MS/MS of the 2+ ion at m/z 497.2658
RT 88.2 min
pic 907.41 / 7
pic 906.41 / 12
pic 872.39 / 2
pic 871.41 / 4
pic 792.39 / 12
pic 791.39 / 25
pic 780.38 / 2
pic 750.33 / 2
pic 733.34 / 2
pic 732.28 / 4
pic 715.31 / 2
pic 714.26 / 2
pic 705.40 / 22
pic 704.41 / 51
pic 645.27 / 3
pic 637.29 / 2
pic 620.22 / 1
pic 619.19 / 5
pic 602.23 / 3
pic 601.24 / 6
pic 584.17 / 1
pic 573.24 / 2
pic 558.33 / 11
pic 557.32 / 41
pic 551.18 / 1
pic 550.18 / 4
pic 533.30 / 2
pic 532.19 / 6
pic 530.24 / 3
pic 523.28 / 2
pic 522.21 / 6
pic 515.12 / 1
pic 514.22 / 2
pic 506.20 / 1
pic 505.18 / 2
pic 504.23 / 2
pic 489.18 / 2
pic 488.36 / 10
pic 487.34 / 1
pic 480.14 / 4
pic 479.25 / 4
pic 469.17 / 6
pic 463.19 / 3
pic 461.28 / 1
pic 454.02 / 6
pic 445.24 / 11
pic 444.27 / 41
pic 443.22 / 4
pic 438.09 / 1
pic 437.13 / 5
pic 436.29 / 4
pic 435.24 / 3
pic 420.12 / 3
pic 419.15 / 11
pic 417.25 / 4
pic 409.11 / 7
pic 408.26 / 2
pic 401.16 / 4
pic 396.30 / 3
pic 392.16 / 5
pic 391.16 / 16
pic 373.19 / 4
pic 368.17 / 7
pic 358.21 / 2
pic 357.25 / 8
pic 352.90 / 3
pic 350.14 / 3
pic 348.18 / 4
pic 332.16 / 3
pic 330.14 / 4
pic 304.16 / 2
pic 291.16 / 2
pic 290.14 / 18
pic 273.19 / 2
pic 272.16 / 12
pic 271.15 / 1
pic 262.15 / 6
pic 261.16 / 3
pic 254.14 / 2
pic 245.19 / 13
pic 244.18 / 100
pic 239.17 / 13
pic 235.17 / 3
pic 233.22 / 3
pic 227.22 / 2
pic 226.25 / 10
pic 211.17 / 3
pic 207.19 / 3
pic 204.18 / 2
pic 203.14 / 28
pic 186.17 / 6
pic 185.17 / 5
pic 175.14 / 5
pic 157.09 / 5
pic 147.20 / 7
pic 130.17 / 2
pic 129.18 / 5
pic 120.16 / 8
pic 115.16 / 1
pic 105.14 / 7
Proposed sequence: SN(deam)SFISIPK (prob. 98%)
Mods: deamidation on N2; Theoretical neutral mass: 992.5179 Da; Error: -0.8 ppm; Explained intensity: 66%; Backbone bonds with an ion: 8 of 8; Order taken from the database: none
Fragment assignments:
Imm-F	120.16
y1-H2O	129.18
y1	147.20
a2	175.14
b2	203.14
y2	244.18
a3	262.15
b3-H2O	272.16
b3	290.14
y3	357.25
y3 isotope	358.21
b4-H2O	419.15
b4	437.13
b4 isotope	438.09
y4	444.27
y4 isotope	445.24
precursor-H2O(2+)	488.36
a5	522.21
b5-H2O	532.19
b5	550.18
b5 isotope	551.18
y5	557.32
y5 isotope	558.33
b6-H2O	619.19
b6	637.29
y6	704.41
y6 isotope	705.40
b7-H2O	732.28
y7	791.39
y7 isotope	792.39
y8	906.41
y8 isotope	907.41

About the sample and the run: Digestion was done with trypsin. Ion dissociation was performed by HCD. Expect fragment mass errors of up to 0.5 m/z.